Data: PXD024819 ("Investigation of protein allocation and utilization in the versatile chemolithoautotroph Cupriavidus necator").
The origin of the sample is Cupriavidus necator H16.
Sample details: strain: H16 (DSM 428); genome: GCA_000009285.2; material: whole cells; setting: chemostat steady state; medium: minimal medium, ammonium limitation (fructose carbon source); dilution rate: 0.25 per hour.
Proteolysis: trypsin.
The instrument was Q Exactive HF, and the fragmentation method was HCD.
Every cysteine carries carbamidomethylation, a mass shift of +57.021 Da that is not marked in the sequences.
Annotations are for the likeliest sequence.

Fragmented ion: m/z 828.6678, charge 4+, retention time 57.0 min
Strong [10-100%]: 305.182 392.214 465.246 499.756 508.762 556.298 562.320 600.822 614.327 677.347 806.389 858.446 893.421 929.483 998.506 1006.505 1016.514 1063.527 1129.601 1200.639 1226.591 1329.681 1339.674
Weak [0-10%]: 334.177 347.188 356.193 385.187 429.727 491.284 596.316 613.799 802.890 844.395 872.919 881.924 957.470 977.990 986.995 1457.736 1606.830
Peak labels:
m/z 893.421: y9
m/z 1063.527: y11
m/z 1226.591: y12
m/z 614.327: b6
m/z 998.506: b10-H2O
m/z 1016.514: b10
m/z 806.389: y8
m/z 392.214: y4
m/z 929.483: b9
m/z 499.756: b10-H2O^2+
m/z 677.347: y7
m/z 1129.601: b11
m/z 556.298: b11-H2O^2+
m/z 858.446: b8
m/z 1006.505: y10
m/z 1200.639: b12
m/z 562.320: y6
m/z 1329.681: b13
m/z 465.246: b9^2+
m/z 1339.674: y13
m/z 508.762: b10^2+
m/z 305.182: y3
m/z 600.822: b12^2+
m/z 429.727: b8^2+
m/z 491.284: y5
m/z 347.188: b7-H2O^2+
m/z 356.193: b7^2+
m/z 596.316: b6-H2O
m/z 986.995: b19^2+
m/z 881.924: b17^2+
m/z 334.177: internal-IYG
m/z 872.919: b17-H2O^2+
m/z 613.799: y12^2+
m/z 1606.830: y16
m/z 1457.736: b14
m/z 802.890: b15^2+
m/z 977.990: b19-H2O^2+
Interpretation: RAVEGTPFASLAEQM[+15.9949]TGPLIYGISEDAVSSAK
Certainty: very strong
Mods: oxidation on M15
Chemical formula: C144H231N37O50S
Calculated monoisotopic mass: 3310.6391 Da
Precursor mass error: +0.9 ppm
Share of listed intensity explained: 97%
Backbone bonds with an ion: 23 of 31
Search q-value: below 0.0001
Protein: Large ribosomal subunit protein uL10 (rplJ, Q0K604)
Position in protein: 62-93
Protein's organism: Cupriavidus necator